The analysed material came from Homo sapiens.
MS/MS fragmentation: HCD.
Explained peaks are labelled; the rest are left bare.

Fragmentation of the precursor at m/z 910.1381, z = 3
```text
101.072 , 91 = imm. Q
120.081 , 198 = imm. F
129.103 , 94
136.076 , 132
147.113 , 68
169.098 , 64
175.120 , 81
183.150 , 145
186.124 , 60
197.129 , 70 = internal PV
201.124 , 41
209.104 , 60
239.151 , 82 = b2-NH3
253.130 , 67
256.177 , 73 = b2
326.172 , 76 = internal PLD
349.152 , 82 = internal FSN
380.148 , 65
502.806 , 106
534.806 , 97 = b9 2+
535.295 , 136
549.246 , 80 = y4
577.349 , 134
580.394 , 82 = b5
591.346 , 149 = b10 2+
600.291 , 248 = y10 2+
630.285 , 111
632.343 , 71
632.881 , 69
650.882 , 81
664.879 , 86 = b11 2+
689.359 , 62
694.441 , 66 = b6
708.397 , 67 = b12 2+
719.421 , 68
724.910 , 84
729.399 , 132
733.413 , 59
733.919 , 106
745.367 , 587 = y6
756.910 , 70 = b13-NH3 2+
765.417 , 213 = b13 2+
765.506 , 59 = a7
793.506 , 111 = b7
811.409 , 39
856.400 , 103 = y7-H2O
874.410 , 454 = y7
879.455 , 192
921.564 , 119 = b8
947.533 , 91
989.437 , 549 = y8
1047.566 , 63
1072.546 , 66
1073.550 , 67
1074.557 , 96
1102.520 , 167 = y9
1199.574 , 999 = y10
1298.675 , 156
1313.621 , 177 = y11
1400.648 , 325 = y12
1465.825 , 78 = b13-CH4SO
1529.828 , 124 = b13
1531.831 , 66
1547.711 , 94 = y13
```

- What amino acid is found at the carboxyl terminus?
  Valine, i.e. V.

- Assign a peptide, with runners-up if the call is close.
  VRKPVNVQM(ox)LFSNPLDEPVRDC(cam)V (confidence 99%)